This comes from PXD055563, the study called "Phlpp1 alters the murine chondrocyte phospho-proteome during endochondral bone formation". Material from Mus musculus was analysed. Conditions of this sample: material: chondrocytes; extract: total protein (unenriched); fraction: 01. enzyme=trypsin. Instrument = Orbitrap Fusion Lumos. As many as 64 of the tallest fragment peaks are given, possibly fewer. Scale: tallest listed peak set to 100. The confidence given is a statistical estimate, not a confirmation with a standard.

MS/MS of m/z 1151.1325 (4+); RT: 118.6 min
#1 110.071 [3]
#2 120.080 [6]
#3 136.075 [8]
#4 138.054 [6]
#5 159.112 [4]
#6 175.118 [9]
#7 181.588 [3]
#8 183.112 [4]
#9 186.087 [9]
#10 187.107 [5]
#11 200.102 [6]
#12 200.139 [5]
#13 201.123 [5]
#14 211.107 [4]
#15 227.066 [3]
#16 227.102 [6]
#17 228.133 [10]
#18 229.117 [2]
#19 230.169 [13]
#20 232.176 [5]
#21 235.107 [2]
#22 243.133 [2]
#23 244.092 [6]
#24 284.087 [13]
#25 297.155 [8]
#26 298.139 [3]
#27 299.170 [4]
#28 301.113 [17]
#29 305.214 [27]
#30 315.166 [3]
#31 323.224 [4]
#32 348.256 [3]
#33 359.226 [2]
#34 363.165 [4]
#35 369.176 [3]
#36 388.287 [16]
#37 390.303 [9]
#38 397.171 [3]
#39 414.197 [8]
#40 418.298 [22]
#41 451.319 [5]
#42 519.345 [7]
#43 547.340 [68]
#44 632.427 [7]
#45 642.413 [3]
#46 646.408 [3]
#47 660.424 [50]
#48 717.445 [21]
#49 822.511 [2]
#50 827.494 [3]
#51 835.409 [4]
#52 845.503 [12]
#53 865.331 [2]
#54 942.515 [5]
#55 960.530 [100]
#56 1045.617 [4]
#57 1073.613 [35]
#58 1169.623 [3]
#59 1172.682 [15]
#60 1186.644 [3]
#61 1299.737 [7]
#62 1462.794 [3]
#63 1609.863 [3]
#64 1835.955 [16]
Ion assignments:
mz,ion
120.080,Imm-F
136.075,Imm-Y
159.112,internal VS-CO
175.118,y_1
183.112,internal TV-H2O
186.087,internal GQ
187.107,internal VS
200.102,internal AQ
200.139,internal VQ-CO
201.123,internal TV
227.102,internal PE
228.133,internal VQ
229.117,internal DL
235.107,internal YA
243.133,internal EI
244.092,internal QD
297.155,internal QVS-H2O
299.170,internal IGQ
301.113,internal GQD
305.214,cleaved tag
315.166,internal QVS
363.165,internal AQY
390.303,a_1
414.197,internal IGQD
418.298,b_1
519.345,a_2
547.340,b_2
632.427,a_3
642.413,b_3-H2O
660.424,b_3
717.445,b_4
822.511,y_4
827.494,b_5-H2O
845.503,b_5
942.515,b_6-H2O
960.530,b_6
1045.617,a_7
1073.613,b_7
1169.623,y_7-NH3
1172.682,b_8
1186.644,y_7
1299.737,y_8
1462.794,y_9
1609.863,y_10
1835.955,y_12
Call: [TMTpro]-LEIGQDLVQVSVAQYADTVK[TMTpro]PEFYLNSYTNK[TMTpro]R
Probability: 0.90
Calculated monoisotopic mass: 4600.4999 Da
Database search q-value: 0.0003
Source protein: Collagen alpha-3(VI) chain (Col6a3, E9PWQ3)
Residues: 474-505
Organism: Mus musculus
Observed mass: 4600.501 Da
Order not fixed by the main ion series: Q9-K20, P21-E22, N26-Y28, T29-K31